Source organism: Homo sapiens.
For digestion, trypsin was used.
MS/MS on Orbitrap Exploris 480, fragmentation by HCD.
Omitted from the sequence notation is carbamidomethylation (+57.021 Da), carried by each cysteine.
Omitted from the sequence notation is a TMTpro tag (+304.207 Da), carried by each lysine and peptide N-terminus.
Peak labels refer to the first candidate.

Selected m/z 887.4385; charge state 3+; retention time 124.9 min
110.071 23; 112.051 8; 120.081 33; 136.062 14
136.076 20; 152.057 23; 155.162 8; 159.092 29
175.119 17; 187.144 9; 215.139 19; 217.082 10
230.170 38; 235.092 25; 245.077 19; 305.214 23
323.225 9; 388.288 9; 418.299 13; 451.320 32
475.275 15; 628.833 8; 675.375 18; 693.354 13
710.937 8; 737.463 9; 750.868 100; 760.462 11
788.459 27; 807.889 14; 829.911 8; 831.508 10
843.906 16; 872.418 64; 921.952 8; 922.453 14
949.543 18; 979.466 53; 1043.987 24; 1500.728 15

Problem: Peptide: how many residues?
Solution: 20 amino acid residues.

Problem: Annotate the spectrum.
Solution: 136.076 -> Y immonium | 159.092 -> W immonium | 187.144 -> internal IT-CO | 215.139 -> internal IT | 217.082 -> y2-H2O | 235.092 -> y2 | 245.077 -> internal ED | 305.214 -> intact tag | 475.275 -> b5(2+) | 628.833 -> b8(2+) | 693.354 -> b9(2+) | 737.463 -> b3 | 750.868 -> b10(2+) | 843.906 -> b11(2+) | 872.418 -> b12(2+) | 921.952 -> b13(2+) | 922.453 -> b13(2+) isotope | 949.543 -> b5 | 979.466 -> b14(2+) | 1043.987 -> b15(2+) | 1500.728 -> b10

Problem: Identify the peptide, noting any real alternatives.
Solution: RYLPDGSYEDWGVDELIITD
How sure: near certain
Other contenders: none found

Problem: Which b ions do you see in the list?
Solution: b3, b5, b8, b9, b10, b11, b12, b13, b14 and b15.

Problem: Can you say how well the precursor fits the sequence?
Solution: We calculate m/z 887.4399, so the error is -1.6 ppm.

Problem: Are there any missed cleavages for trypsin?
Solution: It contains 1, located after R1.